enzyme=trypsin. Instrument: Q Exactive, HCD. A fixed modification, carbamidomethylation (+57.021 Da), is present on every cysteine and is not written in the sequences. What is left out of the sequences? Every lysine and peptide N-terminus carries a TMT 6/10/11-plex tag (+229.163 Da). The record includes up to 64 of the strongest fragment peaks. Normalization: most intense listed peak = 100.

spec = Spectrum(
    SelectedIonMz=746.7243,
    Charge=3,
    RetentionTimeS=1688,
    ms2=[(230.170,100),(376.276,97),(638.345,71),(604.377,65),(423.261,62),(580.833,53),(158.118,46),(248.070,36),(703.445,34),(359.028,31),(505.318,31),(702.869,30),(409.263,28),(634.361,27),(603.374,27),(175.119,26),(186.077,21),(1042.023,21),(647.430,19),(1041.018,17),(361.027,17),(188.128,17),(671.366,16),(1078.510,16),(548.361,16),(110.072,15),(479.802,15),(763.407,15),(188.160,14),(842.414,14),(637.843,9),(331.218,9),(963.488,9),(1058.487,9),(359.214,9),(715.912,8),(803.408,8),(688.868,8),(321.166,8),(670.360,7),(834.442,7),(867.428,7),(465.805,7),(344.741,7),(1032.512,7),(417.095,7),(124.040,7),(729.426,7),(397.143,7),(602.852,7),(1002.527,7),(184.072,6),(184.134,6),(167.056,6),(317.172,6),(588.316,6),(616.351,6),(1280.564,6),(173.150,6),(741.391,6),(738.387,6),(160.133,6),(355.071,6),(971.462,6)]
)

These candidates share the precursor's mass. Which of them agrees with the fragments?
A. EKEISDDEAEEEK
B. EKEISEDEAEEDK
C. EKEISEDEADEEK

Best fit: A
The counts of b and y ions that match are 16 for A, 5 for B and 8 for C.

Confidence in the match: 0.99
Assigned peaks:
376.276 y1
505.318 y2
634.361 y3
763.407 y4
834.442 y5
963.488 y6
1078.510 y7
1280.564 y9
359.214 b1
423.261 b3^2
479.802 b4^2
580.833 b6^2
638.345 b7^2
702.869 b8^2
738.387 b9^2
867.428 b11^2
616.351 y3-H2O
331.218 a1
230.170 tag ion